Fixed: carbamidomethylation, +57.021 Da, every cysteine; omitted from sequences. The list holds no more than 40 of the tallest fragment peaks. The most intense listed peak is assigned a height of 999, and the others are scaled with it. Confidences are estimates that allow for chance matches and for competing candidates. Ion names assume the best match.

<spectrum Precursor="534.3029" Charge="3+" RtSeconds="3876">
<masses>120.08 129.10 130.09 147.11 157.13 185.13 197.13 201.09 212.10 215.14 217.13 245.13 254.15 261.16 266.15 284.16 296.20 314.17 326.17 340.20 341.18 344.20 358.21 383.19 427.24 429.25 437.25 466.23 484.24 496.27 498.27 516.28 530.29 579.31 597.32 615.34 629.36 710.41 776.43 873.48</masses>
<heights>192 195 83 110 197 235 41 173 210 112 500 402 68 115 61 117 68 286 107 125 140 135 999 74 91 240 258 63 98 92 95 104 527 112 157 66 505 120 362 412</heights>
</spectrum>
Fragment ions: y1 +K at 147.11, y2 +N at 261.16, y3 +P at 358.21, y4 +A at 429.25, y5 +T at 530.29, y6 +V at 629.36, y7 +F at 776.43, y8 +P at 873.48, y8²⁺ at 437.25, b2 +IA at 185.13, b3 +E at 314.17, b6 +LTS at 615.34, y1-H2O at 129.10, y1-NH3 at 130.09, y3-H2O at 340.20, y3-NH3 at 341.18, y11-NH3²⁺ at 579.31, b6-H2O at 597.32, b7-H2O at 710.41, a2 at 157.13, internal LT-H2O at 197.13, internal AE at 201.09, internal PN at 212.10, internal LT at 215.14, internal PF-CO at 217.13, internal PF at 245.13, internal PFV at 344.20, internal PFVTA at 516.28, imm F at 120.08
Possible sequences:
- IAELTSLPFVTAPNK, 0.99
Chemical formula: C74H121N17O22; Monoisotopic mass: 1599.8872 Da; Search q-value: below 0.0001; Source protein: fumarate hydratase (Fum1, Q8SXM1); Observed mass: 1599.887 Da; Order taken from the database: I1-A2, L4-S6

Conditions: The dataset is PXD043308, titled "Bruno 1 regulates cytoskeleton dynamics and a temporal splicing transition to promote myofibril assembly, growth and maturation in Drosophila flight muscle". The sample was obtained from Drosophila melanogaster. The sample: material: flight muscle. Enzyme: trypsin. These are HCD spectra acquired on Q Exactive HF.